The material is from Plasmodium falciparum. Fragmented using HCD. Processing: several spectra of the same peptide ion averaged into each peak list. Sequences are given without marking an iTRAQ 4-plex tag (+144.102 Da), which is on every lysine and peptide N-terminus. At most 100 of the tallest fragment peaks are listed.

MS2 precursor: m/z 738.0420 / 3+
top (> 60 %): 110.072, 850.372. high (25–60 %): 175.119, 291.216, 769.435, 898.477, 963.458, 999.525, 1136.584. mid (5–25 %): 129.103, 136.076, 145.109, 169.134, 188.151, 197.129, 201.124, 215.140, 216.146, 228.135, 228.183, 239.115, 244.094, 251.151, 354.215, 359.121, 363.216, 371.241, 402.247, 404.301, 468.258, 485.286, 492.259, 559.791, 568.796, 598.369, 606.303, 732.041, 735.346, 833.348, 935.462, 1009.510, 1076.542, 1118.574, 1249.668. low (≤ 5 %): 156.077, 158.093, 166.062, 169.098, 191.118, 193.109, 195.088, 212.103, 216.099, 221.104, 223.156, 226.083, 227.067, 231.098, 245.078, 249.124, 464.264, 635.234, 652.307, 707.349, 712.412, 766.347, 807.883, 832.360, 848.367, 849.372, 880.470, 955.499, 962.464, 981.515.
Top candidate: AFENEDIIHTEGNINPVR, high, 99%
Molecular formula: C93[13C]3H150N27[15N]O32; Theoretical neutral mass: 2211.1042 Da; Bond coverage: 16 of 17; Order not shown by the fragments: P16-V17
Peak annotations:
- 110.072: imm H
- 145.109: cleaved tag
- 158.093: y1-NH3
- 169.134: int PV-CO
- 175.119: y1
- 188.151: a1
- 197.129: int PV
- 212.103: int NP
- 216.099: int EN-CO
- 216.146: b1
- 221.104: int HT-H2O
- 223.156: int IH-CO
- 226.083: int EN-H2O
- 227.067: int ED-H2O
- 228.135: int NI
- 231.098: int TE
- 239.115: int HT
- 244.094: int EN
- 245.078: int ED
- 251.151: int IH
- 354.215: y3-NH3
- 359.121: int NED
- 363.216: b2
- 371.241: y3
- 464.264: a3
- 468.258: y4-NH3
- 485.286: y4
- 492.259: b3
- 559.791: y10-H2O^2+
- 568.796: y10^2+
- 598.369: y5
- 606.303: b4
- 707.349: a5
- 712.412: y6
- 732.041: prec-H2O^3+
- 735.346: b5
- 769.435: y7
- 807.883: b13^2+
- 832.360: b6-H2O
- 833.348: b6-NH3
- 850.372: b6
- 880.470: y8-H2O
- 898.477: y8
- 935.462: a7
- 963.458: b7
- 981.515: y9-H2O
- 999.525: y9
- 1076.542: b8
- 1118.574: y10-H2O
- 1136.584: y10
- 1249.668: y11